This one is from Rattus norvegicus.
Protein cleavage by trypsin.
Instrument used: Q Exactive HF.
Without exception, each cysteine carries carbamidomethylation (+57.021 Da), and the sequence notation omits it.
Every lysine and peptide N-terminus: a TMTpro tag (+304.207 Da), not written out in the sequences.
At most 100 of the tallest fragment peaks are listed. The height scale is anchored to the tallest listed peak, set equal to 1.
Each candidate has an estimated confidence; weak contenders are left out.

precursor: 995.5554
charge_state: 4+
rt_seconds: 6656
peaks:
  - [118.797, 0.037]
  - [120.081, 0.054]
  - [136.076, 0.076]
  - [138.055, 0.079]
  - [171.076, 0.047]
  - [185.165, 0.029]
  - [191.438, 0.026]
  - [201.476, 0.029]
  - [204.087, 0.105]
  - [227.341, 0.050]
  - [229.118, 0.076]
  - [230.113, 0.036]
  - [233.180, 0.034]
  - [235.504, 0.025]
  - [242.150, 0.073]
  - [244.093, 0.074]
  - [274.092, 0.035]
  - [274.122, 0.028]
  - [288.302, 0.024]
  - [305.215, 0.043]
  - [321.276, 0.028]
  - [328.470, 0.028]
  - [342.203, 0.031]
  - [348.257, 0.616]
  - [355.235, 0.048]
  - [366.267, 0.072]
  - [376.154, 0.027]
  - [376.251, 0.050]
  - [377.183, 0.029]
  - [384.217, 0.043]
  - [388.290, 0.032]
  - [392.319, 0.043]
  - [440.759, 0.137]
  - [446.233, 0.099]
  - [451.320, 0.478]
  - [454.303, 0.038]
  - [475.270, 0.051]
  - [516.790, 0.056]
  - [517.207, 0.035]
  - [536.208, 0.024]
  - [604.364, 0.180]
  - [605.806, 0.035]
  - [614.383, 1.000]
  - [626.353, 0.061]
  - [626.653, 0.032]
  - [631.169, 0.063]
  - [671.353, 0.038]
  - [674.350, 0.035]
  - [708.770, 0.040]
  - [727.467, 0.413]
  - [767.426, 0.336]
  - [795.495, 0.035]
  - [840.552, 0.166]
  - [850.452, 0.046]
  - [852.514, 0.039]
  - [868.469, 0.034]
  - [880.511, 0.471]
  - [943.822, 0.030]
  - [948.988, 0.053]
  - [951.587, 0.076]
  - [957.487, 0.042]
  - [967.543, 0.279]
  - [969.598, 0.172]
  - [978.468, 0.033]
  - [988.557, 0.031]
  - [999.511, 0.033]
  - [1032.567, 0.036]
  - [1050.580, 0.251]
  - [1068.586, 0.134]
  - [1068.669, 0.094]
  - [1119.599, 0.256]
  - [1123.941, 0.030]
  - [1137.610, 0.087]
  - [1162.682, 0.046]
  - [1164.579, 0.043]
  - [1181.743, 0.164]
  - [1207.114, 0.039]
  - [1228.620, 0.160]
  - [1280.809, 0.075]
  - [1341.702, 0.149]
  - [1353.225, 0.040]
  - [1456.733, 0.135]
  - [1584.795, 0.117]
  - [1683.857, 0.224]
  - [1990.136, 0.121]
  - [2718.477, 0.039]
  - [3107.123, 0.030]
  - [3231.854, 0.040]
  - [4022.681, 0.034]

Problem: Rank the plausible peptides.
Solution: ALDYLSTCIDQVQTFGDILQLVIVELIYK - high, 99%

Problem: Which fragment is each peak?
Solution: 614.383 y_2, 348.257 a_1, 451.320 y_1, 880.511 b_5, 727.467 y_3, 767.426 b_4, 967.543 b_6, 1050.580 b_7-18, 1683.857 b_12, 604.364 b_3, 969.598 y_5, 840.552 y_4, 1181.743 y_7, 1228.620 b_8, 1341.702 b_9, 1456.733 b_10, 1068.586 b_7, 1584.795 b_11, 1068.669 y_6, 136.076 Imm-Y, 951.587 y_5-18, 229.118 LD internal, 1280.809 y_8, 244.093 DQ internal, 242.150 LQ internal, 120.081 Imm-F, 376.251 b_1, 355.235 ILQ internal, 305.215 whole tag, 852.514 a_5, 454.303 LQLV internal, 230.113 QT internal, 517.207 CIDQ internal, 342.203 DIL internal, 377.183 QTF internal, 274.122 CI internal

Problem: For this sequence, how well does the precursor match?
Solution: Calculated m/z 995.5554 implies an error of 0.0 ppm.

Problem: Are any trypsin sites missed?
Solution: Missed sites: 0.

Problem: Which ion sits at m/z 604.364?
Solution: m/z 604.364 is assigned as b_3, that is, the first 3 residues (ALD), charge 1+.